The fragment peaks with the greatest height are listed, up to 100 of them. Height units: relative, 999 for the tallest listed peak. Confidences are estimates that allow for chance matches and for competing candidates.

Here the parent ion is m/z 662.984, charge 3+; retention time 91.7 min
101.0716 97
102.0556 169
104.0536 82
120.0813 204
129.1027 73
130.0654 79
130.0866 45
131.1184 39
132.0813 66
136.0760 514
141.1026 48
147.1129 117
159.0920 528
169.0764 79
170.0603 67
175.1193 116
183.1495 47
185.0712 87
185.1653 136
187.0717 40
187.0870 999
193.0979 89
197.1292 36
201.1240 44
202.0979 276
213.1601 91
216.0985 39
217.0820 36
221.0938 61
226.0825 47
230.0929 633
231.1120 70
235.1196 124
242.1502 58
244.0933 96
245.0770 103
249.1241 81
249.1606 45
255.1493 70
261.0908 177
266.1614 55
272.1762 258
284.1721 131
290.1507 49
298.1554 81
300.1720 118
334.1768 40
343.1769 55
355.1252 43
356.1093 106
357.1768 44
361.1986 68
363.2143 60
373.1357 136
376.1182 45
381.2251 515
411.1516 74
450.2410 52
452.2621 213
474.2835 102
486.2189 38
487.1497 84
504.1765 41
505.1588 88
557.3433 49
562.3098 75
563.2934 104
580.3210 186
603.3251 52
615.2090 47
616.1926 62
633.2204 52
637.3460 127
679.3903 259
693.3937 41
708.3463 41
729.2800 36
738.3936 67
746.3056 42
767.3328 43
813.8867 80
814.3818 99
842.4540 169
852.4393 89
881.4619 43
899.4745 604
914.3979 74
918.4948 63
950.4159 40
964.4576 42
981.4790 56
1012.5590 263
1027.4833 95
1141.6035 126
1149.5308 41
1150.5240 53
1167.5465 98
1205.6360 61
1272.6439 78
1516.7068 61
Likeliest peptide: [+43.0058]-WIQDEMELGYVQAPHK - 99%
Elemental formula: C89H131N23O27S; Share of listed intensity explained: 58%; From protein: Protein-arginine deiminase type-3 (PADI3, Q9ULW8); Protein positions: 347-362; Organism: Homo sapiens; Precursor neutral mass: 1985.930 Da
Fragment annotation:
101.0716 Q immonium
102.0556 E immonium
104.0536 M immonium
129.1027 y1-H2O
130.0866 y1-NH3
136.0760 Y immonium
147.1129 y1
159.0920 W immonium
193.0979 internal GY-CO
202.0979 a1
216.0985 internal QD-CO
217.0820 internal DE-CO
221.0938 internal GY
230.0929 b1
235.1196 internal PH
242.1502 internal IQ
244.0933 internal QD
245.0770 internal DE
261.0908 internal EM
266.1614 y2-H2O
284.1721 y2
334.1768 internal LGY
343.1769 b2
355.1252 internal QDE-H2O
357.1768 internal IQD
363.2143 y3-H2O
373.1357 internal QDE
376.1182 internal DEM
381.2251 y3
450.2410 y8 2+
452.2621 y4
486.2189 internal IQDE
504.1765 internal QDEM
505.1588 internal DEME
563.2934 y5-NH3
580.3210 y5
679.3903 y6
813.8867 y14-H2O 2+
814.3818 y14-NH3 2+
842.4540 y7
899.4745 y8
1012.5590 y9
1141.6035 y10
1272.6439 y11
1516.7068 y13
Probable co-eluting peptide: VLYSNMLGEENTYLWR (3+), giving y1 175.1193, b2 213.1601, y2 361.1986, y3 474.2835, y4 637.3460, y5 738.3936, y6 852.4393, y7 981.4790, y9 1167.5465

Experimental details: Organism(s): Homo sapiens. Cleaved with trypsin. These are HCD spectra.